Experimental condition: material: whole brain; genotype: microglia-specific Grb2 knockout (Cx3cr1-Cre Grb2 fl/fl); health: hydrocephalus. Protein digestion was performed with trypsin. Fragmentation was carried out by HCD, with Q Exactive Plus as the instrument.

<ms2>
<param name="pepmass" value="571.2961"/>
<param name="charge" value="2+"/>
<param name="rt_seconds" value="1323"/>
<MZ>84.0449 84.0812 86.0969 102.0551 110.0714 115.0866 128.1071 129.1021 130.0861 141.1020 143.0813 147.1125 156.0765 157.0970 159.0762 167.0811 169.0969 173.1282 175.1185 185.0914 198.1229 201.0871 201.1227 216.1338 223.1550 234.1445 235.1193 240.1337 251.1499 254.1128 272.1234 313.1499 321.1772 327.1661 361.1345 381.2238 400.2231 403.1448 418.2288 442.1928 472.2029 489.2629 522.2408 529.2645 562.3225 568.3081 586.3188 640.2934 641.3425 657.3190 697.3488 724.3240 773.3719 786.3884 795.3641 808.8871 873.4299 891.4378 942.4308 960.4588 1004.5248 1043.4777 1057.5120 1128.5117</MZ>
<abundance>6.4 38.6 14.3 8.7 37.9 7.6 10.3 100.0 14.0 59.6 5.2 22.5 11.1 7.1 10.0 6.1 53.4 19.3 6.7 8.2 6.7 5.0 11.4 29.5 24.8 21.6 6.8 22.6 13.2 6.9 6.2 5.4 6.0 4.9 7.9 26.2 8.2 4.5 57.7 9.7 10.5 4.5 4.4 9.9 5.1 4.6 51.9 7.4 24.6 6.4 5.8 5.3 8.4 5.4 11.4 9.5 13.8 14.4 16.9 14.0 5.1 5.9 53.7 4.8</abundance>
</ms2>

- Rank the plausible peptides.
  HIEESQALSK
Conf.: 99%

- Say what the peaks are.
  147.1125,y1 +K
234.1445,y2 +S
891.4378,y8
1004.5248,y9 +I
251.1499,b2 +HI
724.3240,b6
795.3641,b7 +A
129.1021,y1-H2O
130.0861,y1-NH3
216.1338,y2-H2O
873.4299,y8-H2O
223.1550,a2
84.0449,imm. E-H2O
84.0812,imm. K-NH3
86.0969,imm. L/I
102.0551,imm. E
110.0714,imm. H

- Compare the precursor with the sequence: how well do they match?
  Calculated m/z: 571.2960; error: +0.1 ppm.

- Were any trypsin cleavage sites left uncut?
  No missed cleavages.